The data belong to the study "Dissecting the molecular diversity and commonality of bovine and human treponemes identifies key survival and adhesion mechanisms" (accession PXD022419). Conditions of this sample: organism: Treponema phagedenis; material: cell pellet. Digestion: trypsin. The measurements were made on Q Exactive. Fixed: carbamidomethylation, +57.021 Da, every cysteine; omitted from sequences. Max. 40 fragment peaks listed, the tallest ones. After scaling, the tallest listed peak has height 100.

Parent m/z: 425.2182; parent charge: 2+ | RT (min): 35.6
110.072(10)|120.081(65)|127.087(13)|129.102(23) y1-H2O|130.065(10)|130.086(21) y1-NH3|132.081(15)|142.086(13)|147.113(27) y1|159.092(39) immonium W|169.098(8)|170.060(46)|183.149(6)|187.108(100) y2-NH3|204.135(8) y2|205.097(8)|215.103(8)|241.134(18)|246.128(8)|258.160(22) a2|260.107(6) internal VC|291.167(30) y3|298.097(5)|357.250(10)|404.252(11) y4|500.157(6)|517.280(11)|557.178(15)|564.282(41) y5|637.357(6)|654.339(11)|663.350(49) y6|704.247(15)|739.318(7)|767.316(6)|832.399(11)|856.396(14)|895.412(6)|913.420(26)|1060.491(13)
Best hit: WVCLSGK
Conf.: 0.99
Competing matches: nothing close
Molecular formula: C38H60N10O10S
Calculated monoisotopic mass: 848.4215 Da
Mass error: +0.5 ppm
Matched intensity: 49%
Residues whose order the peaks leave open: none
Probably co-isolated: DVFGSDHCPIK (3+, m/z 425.53): b2 215.103, y3 357.250, y4 517.280, y5 654.339, y7 856.396, y8 913.420, y9 1060.491